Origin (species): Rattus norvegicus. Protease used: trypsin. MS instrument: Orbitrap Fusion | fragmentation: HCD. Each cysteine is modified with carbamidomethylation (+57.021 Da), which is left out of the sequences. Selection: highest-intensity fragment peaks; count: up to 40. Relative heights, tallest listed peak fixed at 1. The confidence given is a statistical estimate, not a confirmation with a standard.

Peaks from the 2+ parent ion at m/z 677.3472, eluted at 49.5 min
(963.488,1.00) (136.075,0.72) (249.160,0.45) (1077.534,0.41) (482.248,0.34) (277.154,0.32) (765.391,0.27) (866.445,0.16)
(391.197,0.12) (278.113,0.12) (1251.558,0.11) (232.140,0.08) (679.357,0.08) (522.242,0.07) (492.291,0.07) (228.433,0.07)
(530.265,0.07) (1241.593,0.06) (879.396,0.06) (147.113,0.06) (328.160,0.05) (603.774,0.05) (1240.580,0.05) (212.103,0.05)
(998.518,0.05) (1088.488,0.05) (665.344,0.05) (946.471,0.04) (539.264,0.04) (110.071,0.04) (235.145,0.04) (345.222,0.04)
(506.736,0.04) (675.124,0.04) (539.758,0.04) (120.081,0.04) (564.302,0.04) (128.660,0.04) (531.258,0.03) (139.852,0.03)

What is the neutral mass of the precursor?
Applying (m/z − 1.00728) × 2 yields 1352.680 Da.

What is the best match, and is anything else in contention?
IYNPTSGEFLGR
P(correct): 90%

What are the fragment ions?
963.488 = y9; 136.075 = Y immonium; 249.160 = a2; 1077.534 = y10; 482.248 = y9 2+; 277.154 = b2; 765.391 = y7; 866.445 = y8; 391.197 = b3; 278.113 = internal-YN; 232.140 = y2; 492.291 = y4; 530.265 = y10-H2O 2+; 1241.593 = y11 isotope; 1240.580 = y11; 212.103 = internal-NP; 946.471 = y9-NH3; 539.264 = y10 2+; 345.222 = y3; 120.081 = F immonium

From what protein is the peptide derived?
Sodium/potassium-transporting ATPase subunit beta-3 (Atp1b3, Q63377), residues 20 to 31 (not unique: other genes encoding it, 1).